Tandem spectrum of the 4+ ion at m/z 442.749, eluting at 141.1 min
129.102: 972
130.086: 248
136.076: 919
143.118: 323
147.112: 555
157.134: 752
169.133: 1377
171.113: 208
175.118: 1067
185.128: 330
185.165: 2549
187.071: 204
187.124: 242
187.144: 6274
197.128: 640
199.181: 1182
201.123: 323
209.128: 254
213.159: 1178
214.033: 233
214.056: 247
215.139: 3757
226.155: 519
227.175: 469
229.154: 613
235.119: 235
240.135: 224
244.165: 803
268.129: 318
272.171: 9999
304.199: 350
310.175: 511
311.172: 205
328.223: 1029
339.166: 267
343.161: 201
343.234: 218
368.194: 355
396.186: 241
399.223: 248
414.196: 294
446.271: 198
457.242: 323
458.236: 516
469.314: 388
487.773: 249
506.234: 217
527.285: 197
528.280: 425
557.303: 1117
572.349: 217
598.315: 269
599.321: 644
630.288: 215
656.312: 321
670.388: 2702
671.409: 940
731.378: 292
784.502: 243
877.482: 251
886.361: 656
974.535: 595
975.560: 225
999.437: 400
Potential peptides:
  ALGGDLAPVPSSPHPKPK 90%
Chemical formula: C80H130N22O23
Calculated mass: 1766.9679 Da
Bonds covered: 9 of 17
Protein: Protein piccolo (PCLO, F7GR19)
Residues: 615-632
Protein's organism: Callithrix jacchus
Observed mass: 1766.967 Da
Explained peaks:
m/z 147.112: y1
m/z 244.165: y2
m/z 469.314: y4
m/z 877.482: y8
m/z 974.535: y9
m/z 487.773: y9²⁺
m/z 185.128: b2
m/z 414.196: b5
m/z 527.285: b6
m/z 598.315: b7
m/z 129.102: y1-H2O
m/z 130.086: y1-NH3
m/z 226.155: y2-H2O
m/z 396.186: b5-H2O
m/z 157.134: a2

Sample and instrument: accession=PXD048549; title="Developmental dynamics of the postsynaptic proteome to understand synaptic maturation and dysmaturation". Species in the dataset: Callithrix jacchus and Mus musculus. The study tracks how the protein composition of the postsynaptic density changes during brain development in mice (2 to 12 weeks) and common marmosets (0 to 24 months) using label-free proteomics of purified postsynaptic density fractions. This dataset holds a single marmoset brain run, so it supports no within-dataset comparison. Experimental condition: health: normal; time: adult; extract: postsynaptic density fraction. Proteolysis was carried out with trypsin. Which instrument and fragmentation? Q Exactive HF-X and HCD.